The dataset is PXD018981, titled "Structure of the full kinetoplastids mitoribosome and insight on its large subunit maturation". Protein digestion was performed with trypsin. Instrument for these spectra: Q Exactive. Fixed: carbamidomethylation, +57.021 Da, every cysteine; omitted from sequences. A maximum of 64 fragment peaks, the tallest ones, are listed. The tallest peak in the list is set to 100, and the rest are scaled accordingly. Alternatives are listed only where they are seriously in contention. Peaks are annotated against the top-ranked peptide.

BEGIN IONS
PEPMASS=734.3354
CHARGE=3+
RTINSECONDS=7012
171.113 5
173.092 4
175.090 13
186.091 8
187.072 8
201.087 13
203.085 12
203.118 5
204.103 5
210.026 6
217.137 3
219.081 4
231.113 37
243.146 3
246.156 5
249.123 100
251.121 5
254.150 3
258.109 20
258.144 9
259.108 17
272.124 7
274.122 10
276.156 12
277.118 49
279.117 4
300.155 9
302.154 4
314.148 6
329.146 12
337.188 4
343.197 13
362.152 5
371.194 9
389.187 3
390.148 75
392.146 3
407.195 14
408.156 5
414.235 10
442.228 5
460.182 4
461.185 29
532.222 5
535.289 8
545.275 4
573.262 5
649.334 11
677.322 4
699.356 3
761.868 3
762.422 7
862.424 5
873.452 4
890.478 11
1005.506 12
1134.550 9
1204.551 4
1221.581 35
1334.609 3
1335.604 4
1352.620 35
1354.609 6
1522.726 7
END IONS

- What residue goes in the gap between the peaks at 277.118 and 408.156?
  With a residue mass of 131.040, methionine (M) matches the gap of 131.038.

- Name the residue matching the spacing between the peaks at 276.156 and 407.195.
  The gap equals 131.039 and corresponds to methionine (M), which has a residue mass of 131.040.

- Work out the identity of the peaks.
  {"GI internal": 171.11, "AE-CO internal": 173.09, "MA-CO internal": 175.09, "EG internal": 187.07, "AE internal": 201.09, "MA internal": 203.09, "y3++": 204.10, "MS internal": 219.08, "NK internal": 243.15, "a2+": 249.12, "FM-CO internal": 251.12, "AEG internal": 258.11, "y2-H2O+": 258.14, "b2-H2O+": 259.11, "AAE internal": 272.12, "MAA internal": 274.12, "y2+": 276.16, "b2+": 277.12, "FM internal": 279.12, "EGI internal": 300.16, "GIM internal": 302.15, "AAEG internal": 329.15, "AEGI internal": 371.19, "y3-H2O+": 389.19, "b3-H2O+": 390.15, "y3+": 407.20, "b3+": 408.16, "b4-H2O+": 461.19, "b5-H2O+": 532.22, "y4+": 535.29, "y5+": 649.33, "y13++": 761.87, "y6+": 762.42, "y7-NH3+": 873.45, "y7+": 890.48, "y8+": 1005.51, "y9+": 1134.55, "y10-NH3+": 1204.55, "y10+": 1221.58, "y11-H2O+": 1334.61, "y11-NH3+": 1335.60, "y11+": 1352.62, "y13+": 1522.73}

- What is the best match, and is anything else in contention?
  EFMAAEGIMSEDQLNKMEK
Probability correct: 99%
Not ruled out: n/a

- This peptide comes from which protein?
  pyruvate dehydrogenase (acetyl-transferring) (LtaPh_1813400, A0A640KF87, Leishmania tarentolae), residues 313 to 331.

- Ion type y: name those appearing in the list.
  y2, y3, y4, y5, y6, y7, y8, y9, y10, y11 and y13.